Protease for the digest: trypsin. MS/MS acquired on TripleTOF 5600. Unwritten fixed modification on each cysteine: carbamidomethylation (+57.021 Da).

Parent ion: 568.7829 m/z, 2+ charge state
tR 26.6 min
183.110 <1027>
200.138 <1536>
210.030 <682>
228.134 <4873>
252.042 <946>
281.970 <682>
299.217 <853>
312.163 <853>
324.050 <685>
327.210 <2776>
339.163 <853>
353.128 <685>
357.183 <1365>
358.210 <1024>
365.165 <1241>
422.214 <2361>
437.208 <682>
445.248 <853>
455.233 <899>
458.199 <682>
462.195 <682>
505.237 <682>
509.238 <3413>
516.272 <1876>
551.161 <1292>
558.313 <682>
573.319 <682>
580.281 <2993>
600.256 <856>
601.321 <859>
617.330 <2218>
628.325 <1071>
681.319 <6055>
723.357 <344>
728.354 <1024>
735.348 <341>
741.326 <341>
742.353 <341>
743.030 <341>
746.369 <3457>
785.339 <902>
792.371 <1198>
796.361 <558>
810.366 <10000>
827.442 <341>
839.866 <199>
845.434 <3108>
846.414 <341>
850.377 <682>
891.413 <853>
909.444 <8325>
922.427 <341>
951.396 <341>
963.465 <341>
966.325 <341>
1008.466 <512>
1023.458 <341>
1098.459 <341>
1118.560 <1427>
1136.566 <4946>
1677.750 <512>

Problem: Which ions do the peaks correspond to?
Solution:
y4	422.214
y5 +S	509.238
y6 +A	580.281
y7 +T	681.319
y8 +E	810.366
y9 +V	909.444
b3 +AGV	228.134
b7	628.325
y4-CH4SO	358.210
y8-CH4SO	746.369
y8-H2O	792.371
y9-CH4SO	845.434
y9-H2O	891.413
a3	200.138
precursor	1136.566

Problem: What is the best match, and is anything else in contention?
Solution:
1. AGVVETASGM[Oxidation]AK, near certain

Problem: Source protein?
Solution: REF/SRPP-like protein At3g05500 (At3g05500, Q9MA63), residues 133 to 144 (not unique: other genes encoding it, 2).

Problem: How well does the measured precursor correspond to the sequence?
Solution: Taking 568.7844 as the calculated m/z, the error equals -2.7 ppm.

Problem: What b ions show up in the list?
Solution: b3 and b7.